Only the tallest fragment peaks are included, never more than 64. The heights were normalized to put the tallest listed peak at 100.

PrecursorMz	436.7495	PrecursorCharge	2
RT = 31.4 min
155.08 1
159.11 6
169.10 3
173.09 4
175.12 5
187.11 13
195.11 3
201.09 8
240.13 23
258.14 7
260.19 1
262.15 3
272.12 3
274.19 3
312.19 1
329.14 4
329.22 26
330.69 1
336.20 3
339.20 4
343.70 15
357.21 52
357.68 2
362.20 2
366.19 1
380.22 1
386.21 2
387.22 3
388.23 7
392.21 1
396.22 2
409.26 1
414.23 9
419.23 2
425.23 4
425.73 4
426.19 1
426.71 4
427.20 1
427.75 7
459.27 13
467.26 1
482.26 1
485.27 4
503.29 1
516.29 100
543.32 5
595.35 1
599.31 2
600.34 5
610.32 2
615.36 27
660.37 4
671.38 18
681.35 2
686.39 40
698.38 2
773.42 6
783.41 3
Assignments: y1 +R at 175.12 | y2 +V at 274.19 | y3 +N at 388.23 | y4 +A at 459.27 | y5 +G at 516.29 | y6 +V at 615.36 | y7 +A at 686.39 | y7(2+) at 343.70 | y8 +S at 773.42 | y8(2+) at 387.22 | b2 +VS at 187.11 | b3 +A at 258.14 | b4 +V at 357.21 | b5 +G at 414.23 | b6 +A at 485.27 | b7 +N at 599.31 | b8 +V at 698.38 | b2-18 at 169.10 | b3-18 at 240.13 | b4-18 at 339.20 | b5-18 at 396.22 | b6-18 at 467.26 | b8-17 at 681.35 | a2 at 159.11 | a4 at 329.22 | p-18(2+) at 427.75
Putative IDs: {"VSAVGANVR": "almost certain"}
PTMs: none
Calculated monoisotopic mass: 871.4876 Da
Explained intensity: 80%
Backbone bonds with an ion: 8 of 8
Order not fixed by the main ion series: none

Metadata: Digestion: trypsin. Fragmentation: CID; instrument: LTQ Orbitrap Velos.